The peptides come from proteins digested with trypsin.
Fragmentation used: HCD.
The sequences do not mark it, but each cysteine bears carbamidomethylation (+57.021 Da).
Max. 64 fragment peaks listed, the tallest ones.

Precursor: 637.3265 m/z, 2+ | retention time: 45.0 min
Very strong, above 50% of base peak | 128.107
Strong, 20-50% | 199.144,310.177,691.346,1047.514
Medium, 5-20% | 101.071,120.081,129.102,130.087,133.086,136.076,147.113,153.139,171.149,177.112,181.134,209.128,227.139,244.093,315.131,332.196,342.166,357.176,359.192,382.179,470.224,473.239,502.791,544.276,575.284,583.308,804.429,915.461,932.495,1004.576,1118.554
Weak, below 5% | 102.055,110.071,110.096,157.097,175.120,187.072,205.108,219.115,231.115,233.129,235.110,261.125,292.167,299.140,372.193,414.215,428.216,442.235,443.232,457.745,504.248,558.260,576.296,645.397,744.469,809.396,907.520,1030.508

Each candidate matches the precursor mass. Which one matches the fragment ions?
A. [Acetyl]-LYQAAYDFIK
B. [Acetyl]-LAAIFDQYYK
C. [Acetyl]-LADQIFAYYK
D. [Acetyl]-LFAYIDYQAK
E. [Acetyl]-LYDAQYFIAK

Select C ([Acetyl]-LADQIFAYYK).

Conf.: very strong, 99%
Assigned peaks: Q immonium at 101.071; F immonium at 120.081; a1 at 128.107; y1-18 at 129.102; y1-17 at 130.087; Y immonium at 136.076; y1 at 147.113; int AD at 187.072; a2 at 199.144; b2-18 at 209.128; int FA at 219.115; b2 at 227.139; int DQ at 244.093; y2-18 at 292.167; y2 at 310.177; int ADQ at 315.131; int IFA at 332.196; b3 at 342.166; int DQI at 357.176; int FAY at 382.179; int ADQI at 428.216; b4 at 470.224; y3 at 473.239; int DQIF at 504.248; y4 at 544.276; b5 at 583.308; y5 at 691.346; y6 at 804.429; y7-17 at 915.461; y7 at 932.495; y8 at 1047.514; y9 at 1118.554